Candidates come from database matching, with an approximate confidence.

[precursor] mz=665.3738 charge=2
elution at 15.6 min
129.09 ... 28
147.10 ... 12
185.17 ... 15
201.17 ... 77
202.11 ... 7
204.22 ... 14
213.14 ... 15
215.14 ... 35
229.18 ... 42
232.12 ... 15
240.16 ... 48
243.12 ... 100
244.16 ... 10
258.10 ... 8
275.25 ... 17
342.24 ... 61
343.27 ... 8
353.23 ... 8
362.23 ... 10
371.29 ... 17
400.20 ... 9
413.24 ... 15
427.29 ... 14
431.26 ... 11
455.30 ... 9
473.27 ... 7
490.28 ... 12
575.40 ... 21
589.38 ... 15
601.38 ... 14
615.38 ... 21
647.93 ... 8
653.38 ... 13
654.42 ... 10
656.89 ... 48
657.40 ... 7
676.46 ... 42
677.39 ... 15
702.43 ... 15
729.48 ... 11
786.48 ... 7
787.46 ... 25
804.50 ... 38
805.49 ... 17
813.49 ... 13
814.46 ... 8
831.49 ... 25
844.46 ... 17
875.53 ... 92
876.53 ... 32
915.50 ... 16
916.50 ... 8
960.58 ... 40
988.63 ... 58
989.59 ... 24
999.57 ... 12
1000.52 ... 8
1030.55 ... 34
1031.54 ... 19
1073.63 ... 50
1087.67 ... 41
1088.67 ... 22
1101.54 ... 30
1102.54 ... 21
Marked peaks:
* 147.10 = y1
* 204.22 = y2
* 275.25 = y3
* 431.26 = y5
* 575.40 = y7
* 676.46 = y8
* 804.50 = y9
* 875.53 = y10
* 988.63 = y11
* 1087.67 = y12
* 243.12 = b2
* 342.24 = b3
* 455.30 = b4
* 654.42 = b6
* 129.09 = y1-H2O
* 413.24 = y5-H2O
* 786.48 = y9-H2O
* 787.46 = y9-NH3
* 215.14 = a2
* 427.29 = a4
* 677.39 = y8 iso1
* 805.49 = y9 iso1
* 876.53 = y10 iso1
* 989.59 = y11 iso1
* 1088.67 = y12 iso1
Sequence: IEVLAQTGSGVAGK (prob. 0.99)
Modified residues: none
Chemical formula: C57H100N16O20
Explained intensity: 50%
Bond coverage: 10 of 13
Protein: Peptide chain release factor subunit 1 (prf1, A9A1E3)
Position in protein: 170-183
Observed mass: 1328.733 Da
Order not shown by the fragments: I1-E2, G8-S9, G10-V11

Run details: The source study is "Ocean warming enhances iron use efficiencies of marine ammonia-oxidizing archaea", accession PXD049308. Sampled organism(s): Nitrosopumilus maritimus SCM1. Conditions of this sample: strain: SCM1; material: whole cells; medium: trace metal clean medium with 1 mM ammonia. The digesting enzyme was trypsin. Data were collected on Orbitrap Fusion. Fragment tolerance: 0.5 m/z.